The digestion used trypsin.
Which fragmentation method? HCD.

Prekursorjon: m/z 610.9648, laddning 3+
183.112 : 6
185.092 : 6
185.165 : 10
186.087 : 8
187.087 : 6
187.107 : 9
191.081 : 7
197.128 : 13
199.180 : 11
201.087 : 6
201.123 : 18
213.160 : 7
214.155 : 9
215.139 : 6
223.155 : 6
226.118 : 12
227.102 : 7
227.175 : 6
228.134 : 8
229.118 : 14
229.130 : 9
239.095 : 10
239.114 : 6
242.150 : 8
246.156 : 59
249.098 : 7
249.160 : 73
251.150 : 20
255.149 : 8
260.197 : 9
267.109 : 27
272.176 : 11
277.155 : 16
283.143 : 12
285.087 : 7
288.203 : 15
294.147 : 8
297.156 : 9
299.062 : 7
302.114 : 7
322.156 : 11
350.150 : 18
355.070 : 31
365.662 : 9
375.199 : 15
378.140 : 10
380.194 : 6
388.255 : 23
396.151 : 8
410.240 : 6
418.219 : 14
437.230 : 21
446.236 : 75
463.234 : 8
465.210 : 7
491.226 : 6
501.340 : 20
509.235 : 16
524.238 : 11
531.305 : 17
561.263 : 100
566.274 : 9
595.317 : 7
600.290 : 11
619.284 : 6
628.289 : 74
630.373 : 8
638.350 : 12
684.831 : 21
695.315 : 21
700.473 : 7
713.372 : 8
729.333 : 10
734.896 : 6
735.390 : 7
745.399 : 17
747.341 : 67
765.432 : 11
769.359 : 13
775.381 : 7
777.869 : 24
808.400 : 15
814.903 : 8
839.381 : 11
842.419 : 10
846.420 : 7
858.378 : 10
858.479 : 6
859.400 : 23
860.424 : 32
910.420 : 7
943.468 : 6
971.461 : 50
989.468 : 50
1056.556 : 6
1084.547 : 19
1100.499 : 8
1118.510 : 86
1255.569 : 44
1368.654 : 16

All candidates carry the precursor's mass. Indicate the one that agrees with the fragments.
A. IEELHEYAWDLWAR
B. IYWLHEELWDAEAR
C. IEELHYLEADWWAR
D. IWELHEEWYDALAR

B, which is IYWLHEELWDAEAR. Counting the matched b and y ions gives 3 for A, 20 for B, 2 for C and 3 for D.

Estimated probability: 99%
Assignments:
* 201.087 = int(AE)
* 223.155 = int(LH-CO)
* 229.130 = y2-NH3
* 239.114 = int(HE-CO)
* 246.156 = y2
* 249.098 = int(HE-H2O)
* 249.160 = a2
* 251.150 = int(LH)
* 267.109 = int(HE)
* 277.155 = b2
* 302.114 = int(WD)
* 322.156 = int(YW-CO)
* 350.150 = int(YW)
* 365.662 = y6-NH3^2+
* 375.199 = y3
* 378.140 = int(HEE-H2O)
* 380.194 = int(LHE)
* 396.151 = int(HEE)
* 437.230 = int(WLH)
* 446.236 = y4
* 463.234 = b3
* 509.235 = int(LHEE)
* 561.263 = y5
* 566.274 = int(WLHE)
* 600.290 = int(YWLH)
* 619.284 = y10-H2O^2+
* 628.289 = y10^2+
* 684.831 = y11^2+
* 713.372 = b5
* 729.333 = y6-H2O
* 747.341 = y6
* 769.359 = y12-NH3^2+
* 777.869 = y12^2+
* 842.419 = b6
* 859.400 = y13^2+
* 860.424 = y7
* 943.468 = a7
* 971.461 = b7
* 989.468 = y8
* 1056.556 = a8
* 1084.547 = b8
* 1100.499 = y9-H2O
* 1118.510 = y9
* 1255.569 = y10
* 1368.654 = y11